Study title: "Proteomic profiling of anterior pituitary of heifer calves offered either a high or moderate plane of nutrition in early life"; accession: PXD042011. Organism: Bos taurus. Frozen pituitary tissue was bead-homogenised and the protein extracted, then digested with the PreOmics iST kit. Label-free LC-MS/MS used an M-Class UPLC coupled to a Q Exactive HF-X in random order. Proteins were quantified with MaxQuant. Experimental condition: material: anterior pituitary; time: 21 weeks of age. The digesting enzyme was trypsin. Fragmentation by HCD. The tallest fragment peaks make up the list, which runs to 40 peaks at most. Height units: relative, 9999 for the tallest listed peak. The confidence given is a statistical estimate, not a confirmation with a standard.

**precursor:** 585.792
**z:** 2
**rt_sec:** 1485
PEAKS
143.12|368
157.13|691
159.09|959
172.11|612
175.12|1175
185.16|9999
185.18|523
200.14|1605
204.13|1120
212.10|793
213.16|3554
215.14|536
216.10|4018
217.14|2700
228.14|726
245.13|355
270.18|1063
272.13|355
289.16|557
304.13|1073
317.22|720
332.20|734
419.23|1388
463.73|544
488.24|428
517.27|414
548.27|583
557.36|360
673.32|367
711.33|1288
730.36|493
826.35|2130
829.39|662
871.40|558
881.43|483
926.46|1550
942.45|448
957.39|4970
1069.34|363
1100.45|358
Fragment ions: {"204.13": "y2+", "829.39": "y7+", "926.46": "y8+", "463.73": "y8++", "245.13": "b2+", "711.33": "b6-H2O+", "217.14": "a2+"}
Suggested sequence: MIPNLC(+57.02)THGK
Probability correct: 90%
Alternative assignments: none in contention
Modified residues: carbamidomethylation on C6
Molecular formula: C49H83N15O14S2
Backbone bonds with an ion: 3 of 9
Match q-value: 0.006
Taxon: Bos taurus
Observed mass: 1169.569 Da